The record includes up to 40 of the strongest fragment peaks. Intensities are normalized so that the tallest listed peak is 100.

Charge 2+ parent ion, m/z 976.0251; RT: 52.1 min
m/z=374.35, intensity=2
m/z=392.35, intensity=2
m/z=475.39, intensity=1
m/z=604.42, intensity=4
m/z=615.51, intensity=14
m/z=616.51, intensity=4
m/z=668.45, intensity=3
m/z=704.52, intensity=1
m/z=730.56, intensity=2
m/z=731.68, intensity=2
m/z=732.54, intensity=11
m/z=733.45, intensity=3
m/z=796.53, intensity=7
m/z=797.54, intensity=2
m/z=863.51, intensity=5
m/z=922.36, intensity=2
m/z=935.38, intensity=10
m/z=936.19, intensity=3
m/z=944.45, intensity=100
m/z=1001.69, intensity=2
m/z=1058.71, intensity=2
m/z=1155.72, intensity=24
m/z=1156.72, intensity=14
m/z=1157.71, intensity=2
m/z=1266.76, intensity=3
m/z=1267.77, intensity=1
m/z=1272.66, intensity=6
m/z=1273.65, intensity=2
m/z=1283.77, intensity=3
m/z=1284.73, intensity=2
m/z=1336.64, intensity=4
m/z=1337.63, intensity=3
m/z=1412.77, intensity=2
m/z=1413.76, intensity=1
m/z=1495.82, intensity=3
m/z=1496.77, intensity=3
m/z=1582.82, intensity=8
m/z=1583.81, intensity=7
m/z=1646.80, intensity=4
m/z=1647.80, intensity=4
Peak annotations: b1 = 392.35, y5 = 615.51, y5 isotope = 616.51, b3 = 668.45, y6 = 730.56, b4 = 796.53, b4 isotope = 797.54, y8 = 944.45, y11 = 1155.72, y11 isotope = 1156.72, y12-NH3 = 1266.76, y12-NH3 isotope = 1267.77, y12 = 1283.77, y12 isotope = 1284.73, b10 = 1336.64, b10 isotope = 1337.63, y13 = 1412.77, y13 isotope = 1413.76, b13-NH3 = 1646.80, b13-NH3 isotope = 1647.80
Interpretation: [+304.2054]-SM[+15.9949]EQPGGTLDLTLIR
P(correct): 0.99
Monoisotopic mass: 1950.0399 Da
Explained intensity: 72%
Cleavages seen: 7 of 14
Precursor neutral mass: 1950.036 Da
Cleavage: one end was not made by the enzyme

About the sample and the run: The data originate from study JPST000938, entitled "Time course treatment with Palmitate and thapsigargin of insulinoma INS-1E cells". Sample origin: Rattus rattus. Enzyme: trypsin. Which instrument and fragmentation? LTQ Orbitrap Velos and CID. Expect fragment mass errors of up to 0.5 m/z.